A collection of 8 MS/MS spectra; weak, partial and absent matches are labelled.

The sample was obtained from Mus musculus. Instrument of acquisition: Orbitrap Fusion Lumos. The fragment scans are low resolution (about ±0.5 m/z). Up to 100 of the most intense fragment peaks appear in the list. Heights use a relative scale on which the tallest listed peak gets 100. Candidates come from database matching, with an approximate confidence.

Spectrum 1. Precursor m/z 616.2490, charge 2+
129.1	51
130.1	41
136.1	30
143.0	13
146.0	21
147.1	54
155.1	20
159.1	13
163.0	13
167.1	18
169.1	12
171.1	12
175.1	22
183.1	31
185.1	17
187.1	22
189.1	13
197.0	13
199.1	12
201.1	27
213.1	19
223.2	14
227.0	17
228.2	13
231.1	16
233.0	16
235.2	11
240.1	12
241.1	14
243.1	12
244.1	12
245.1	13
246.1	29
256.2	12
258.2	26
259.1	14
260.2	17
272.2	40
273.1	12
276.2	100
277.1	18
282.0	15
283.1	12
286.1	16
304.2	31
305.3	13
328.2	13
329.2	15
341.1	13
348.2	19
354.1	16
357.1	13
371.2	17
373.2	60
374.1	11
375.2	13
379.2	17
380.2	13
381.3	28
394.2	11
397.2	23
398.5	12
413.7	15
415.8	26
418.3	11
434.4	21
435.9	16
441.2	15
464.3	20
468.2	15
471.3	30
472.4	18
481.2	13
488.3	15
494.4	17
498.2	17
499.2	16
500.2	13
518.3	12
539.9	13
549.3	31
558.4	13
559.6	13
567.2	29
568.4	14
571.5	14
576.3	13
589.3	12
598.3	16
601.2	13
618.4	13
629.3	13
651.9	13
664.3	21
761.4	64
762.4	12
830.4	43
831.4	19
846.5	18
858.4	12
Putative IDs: {"ACLLS[Phospho]CPGMEK": "very strong, 98%"}
Modifications: phosphorylation on S5
Error: -1.1 ppm
From protein: Aldehyde dehydrogenase family 3 member B3 (Aldh3b3, J3QMK6)
Interpreted peaks:
ion	m/z
y(2)	276.2
y(4)	464.3
y(6)	664.3
b(2)	175.1
y(1)-H2O	129.1
y(8)-H3PO4	846.5
b(9)-H3PO4	858.4
a(3)	260.2
a(4)	373.2
y(1) or a(2)	147.1

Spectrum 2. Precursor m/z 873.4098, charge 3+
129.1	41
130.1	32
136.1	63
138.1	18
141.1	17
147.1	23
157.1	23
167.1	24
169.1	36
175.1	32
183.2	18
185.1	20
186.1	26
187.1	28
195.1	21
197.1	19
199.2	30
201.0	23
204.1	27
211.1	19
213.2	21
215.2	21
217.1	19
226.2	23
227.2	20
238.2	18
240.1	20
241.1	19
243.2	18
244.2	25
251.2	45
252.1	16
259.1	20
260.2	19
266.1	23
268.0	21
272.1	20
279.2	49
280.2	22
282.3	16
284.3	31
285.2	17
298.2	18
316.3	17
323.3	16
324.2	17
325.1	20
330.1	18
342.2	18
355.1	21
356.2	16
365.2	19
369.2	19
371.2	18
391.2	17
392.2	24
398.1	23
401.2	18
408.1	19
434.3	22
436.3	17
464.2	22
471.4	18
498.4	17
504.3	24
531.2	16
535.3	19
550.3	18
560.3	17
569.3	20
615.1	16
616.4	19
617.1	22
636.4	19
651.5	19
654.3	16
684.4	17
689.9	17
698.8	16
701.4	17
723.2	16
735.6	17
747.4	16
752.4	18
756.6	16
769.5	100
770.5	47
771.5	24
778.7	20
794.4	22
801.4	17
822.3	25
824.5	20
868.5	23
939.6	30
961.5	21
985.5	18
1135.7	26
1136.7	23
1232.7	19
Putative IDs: no peptide assigned

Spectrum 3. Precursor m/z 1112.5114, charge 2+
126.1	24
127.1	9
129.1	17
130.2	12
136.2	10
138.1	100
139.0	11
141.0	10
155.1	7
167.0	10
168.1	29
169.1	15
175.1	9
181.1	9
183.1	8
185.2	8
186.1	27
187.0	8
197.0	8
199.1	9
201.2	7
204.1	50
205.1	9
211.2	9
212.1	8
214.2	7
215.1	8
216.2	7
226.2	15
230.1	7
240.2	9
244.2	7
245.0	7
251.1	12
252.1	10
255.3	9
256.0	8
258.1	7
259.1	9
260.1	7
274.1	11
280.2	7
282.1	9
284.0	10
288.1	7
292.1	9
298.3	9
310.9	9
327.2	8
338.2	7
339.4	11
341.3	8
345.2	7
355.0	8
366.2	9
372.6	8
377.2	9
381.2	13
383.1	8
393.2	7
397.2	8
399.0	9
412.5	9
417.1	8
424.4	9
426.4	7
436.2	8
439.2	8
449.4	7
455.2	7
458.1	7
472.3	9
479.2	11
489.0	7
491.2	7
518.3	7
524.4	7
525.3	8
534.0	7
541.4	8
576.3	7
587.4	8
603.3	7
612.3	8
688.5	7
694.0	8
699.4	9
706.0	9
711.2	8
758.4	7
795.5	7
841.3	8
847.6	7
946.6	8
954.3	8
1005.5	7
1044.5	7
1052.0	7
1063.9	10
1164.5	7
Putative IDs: not identified

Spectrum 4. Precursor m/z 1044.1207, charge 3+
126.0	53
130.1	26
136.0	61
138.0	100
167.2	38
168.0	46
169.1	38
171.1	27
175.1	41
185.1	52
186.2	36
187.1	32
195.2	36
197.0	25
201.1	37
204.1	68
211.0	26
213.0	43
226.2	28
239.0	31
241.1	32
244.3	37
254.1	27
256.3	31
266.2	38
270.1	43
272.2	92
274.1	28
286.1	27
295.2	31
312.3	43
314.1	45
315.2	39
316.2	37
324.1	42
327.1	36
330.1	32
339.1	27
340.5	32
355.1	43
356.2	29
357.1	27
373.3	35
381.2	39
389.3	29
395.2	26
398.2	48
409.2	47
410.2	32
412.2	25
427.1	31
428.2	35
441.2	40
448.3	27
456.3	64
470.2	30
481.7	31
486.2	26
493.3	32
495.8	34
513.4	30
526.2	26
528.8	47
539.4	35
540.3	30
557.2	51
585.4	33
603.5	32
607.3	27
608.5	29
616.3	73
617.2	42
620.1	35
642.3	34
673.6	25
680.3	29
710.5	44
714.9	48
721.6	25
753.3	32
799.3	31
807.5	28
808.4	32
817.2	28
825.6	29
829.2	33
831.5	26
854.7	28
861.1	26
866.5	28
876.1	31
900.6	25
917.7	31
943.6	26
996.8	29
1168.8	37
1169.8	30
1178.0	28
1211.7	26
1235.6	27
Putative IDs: no confident match

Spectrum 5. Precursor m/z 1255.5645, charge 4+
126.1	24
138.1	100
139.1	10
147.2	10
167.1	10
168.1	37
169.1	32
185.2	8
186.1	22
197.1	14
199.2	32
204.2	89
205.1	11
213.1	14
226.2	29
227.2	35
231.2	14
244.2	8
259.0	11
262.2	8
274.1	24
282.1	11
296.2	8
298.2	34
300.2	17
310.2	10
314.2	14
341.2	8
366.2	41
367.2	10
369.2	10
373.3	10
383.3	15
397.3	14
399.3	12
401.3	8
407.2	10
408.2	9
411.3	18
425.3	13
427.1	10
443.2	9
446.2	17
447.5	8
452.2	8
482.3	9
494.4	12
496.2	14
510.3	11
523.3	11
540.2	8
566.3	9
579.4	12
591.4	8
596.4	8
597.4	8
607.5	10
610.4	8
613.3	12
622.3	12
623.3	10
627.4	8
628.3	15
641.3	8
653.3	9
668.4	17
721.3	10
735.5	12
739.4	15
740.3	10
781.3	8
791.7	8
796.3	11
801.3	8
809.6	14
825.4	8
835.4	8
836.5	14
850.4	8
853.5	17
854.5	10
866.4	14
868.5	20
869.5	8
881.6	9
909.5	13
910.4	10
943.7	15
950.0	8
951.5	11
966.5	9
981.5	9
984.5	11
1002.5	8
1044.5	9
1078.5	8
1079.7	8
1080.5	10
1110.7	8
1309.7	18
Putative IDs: no peptide assigned

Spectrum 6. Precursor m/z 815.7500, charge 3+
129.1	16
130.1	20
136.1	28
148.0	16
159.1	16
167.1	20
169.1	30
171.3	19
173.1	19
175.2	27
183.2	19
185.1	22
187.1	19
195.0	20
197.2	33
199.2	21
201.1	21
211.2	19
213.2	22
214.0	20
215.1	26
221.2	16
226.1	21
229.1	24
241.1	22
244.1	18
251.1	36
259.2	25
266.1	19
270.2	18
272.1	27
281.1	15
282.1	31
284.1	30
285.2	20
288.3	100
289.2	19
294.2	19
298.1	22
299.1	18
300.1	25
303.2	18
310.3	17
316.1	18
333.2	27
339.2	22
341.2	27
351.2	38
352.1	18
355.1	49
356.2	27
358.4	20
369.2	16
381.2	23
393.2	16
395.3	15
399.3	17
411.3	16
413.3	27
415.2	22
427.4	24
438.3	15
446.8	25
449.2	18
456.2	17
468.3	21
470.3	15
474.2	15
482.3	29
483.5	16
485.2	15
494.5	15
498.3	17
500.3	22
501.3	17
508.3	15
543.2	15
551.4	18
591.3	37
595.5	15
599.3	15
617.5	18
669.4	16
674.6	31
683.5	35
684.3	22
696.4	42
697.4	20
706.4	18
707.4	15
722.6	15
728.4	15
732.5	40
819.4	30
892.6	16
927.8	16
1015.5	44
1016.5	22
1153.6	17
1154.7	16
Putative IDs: not identified

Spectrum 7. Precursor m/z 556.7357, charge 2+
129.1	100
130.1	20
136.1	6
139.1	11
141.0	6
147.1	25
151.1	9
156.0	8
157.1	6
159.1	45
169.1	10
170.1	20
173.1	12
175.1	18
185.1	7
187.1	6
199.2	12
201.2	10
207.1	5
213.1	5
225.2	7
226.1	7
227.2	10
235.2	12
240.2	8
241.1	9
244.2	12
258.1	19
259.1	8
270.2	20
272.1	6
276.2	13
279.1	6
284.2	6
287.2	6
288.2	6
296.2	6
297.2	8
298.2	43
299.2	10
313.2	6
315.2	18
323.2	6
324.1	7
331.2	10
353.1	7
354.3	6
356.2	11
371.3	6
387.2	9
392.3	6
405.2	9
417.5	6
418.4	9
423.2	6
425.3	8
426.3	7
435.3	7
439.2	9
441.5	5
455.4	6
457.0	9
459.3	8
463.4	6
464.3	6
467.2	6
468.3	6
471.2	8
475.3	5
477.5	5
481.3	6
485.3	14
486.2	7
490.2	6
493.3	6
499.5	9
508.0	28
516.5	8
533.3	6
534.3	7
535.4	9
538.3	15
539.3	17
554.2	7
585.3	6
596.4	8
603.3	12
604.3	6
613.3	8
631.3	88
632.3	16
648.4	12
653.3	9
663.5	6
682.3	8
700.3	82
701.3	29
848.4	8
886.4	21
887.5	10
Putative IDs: {"KWPS[Phospho]EEEK": "very strong, 99%"}
Modifications: phosphorylation on S4
Error: -1.7 ppm
From protein: Ubiquitin carboxyl-terminal hydrolase 45 (Usp45, Q8K387)
Interpreted peaks:
ion	m/z
y(1)	147.1
y(2)	276.2
y(3)	405.2
y(4)	534.3
b(2)	315.2
y(1)-H2O	129.1
y(3)-H2O	387.2
y(5)-H3PO4	603.3
y(6)-H3PO4	700.3
y(7)-H3PO4	886.4
b(2)-H2O	297.2
b(2)-NH3	298.2
b(4)-H3PO4	481.3
a(2)	287.2
precursor-H3PO4^2	508.0
imm(W)	159.1
y(5)-H3PO4+i	604.3
y(7)-H3PO4+i	887.5

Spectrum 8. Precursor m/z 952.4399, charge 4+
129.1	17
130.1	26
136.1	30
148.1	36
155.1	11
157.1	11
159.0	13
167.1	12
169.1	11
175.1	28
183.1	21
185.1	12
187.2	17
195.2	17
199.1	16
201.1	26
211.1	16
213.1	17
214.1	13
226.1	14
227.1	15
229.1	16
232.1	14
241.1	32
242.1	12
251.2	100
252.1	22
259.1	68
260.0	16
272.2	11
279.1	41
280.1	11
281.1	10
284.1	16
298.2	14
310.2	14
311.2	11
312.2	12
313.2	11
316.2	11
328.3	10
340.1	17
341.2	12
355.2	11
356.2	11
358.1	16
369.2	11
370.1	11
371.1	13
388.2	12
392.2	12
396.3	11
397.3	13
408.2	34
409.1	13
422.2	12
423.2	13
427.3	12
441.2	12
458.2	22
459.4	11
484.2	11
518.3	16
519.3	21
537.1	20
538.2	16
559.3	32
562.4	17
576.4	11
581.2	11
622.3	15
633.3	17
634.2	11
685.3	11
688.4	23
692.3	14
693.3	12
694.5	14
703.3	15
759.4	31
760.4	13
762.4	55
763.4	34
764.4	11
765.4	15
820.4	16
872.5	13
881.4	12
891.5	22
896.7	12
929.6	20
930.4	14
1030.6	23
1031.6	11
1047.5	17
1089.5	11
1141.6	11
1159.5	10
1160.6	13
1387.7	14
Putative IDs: no confident match